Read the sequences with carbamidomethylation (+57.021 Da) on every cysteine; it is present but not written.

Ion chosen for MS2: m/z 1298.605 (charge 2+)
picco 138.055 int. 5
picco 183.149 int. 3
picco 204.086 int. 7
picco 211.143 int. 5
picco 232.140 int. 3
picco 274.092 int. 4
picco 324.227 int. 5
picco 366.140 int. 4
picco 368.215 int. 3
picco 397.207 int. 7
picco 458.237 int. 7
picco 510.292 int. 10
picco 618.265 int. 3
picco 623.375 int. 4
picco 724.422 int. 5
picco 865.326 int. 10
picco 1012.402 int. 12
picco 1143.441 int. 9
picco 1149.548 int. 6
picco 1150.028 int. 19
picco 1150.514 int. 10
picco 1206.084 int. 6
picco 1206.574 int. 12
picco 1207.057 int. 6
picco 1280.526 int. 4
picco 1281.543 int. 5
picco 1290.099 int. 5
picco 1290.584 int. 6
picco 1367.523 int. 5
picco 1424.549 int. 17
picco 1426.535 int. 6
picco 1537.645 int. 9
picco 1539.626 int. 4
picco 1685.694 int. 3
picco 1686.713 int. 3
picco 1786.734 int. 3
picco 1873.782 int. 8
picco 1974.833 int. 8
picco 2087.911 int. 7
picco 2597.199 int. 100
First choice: ADLPLLTSTFLGSHMFSCCPEGR
Assignment confidence: very strong, 99%
Monoisotopic mass: 2595.1920 Da
Share of listed intensity explained: 31%
Observed mass: 2595.195 Da
Order taken from the database: A1-P4, S8-F10, S13-H14, S17-C18, P20-E21, G22-R23
Fragment assignments: 232.140 -> y2, 324.227 -> int(LPL), 397.207 -> b4, 458.237 -> y4, 510.292 -> b5, 618.265 -> y5, 623.375 -> b6, 724.422 -> b7, 865.326 -> y7, 1012.402 -> y8, 1143.441 -> y9, 1290.099 -> prec-NH3^2, 1367.523 -> y11, 1424.549 -> y12, 1537.645 -> y13

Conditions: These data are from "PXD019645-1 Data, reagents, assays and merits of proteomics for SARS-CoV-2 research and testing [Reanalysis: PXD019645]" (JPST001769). Digestion was done with trypsin. The instrument in this experiment was Orbitrap Fusion Lumos.